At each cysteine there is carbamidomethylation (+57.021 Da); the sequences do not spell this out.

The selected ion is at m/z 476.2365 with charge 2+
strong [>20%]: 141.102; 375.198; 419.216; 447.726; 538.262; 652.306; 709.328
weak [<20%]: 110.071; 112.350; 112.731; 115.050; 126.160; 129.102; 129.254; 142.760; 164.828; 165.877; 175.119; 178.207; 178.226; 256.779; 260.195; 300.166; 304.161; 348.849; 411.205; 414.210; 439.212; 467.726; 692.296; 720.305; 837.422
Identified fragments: y1 +R = 175.12; y2 +E = 304.16; y3 +A = 375.20; y4 +Y = 538.26; y5 +N = 652.31; y6 +G = 709.33; b2 +K[GG]G = 300.17; b3 +N = 414.21; y6-NH3 = 692.30; precursor-NH3 2+ = 467.73
Best hit: K[GG]GNYAER
Confidence: very strong
Modifications: a diglycine remnant of ubiquitin on K1
Calculated monoisotopic mass: 950.4570 Da
Bond coverage: 6 of 6
Neutral mass: 950.458 Da
Residues whose order the peaks leave open: none

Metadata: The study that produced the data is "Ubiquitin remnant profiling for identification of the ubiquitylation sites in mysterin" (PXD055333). Species sampled: Homo sapiens. Experimental condition: strain: HEK293T; material: cells; genotype: mysterin wild type overexpression; extract: K-ε-GG ubiquitin remnant peptide enrichment. Digest: trypsin. MS/MS on Orbitrap Fusion Lumos, fragmentation by HCD.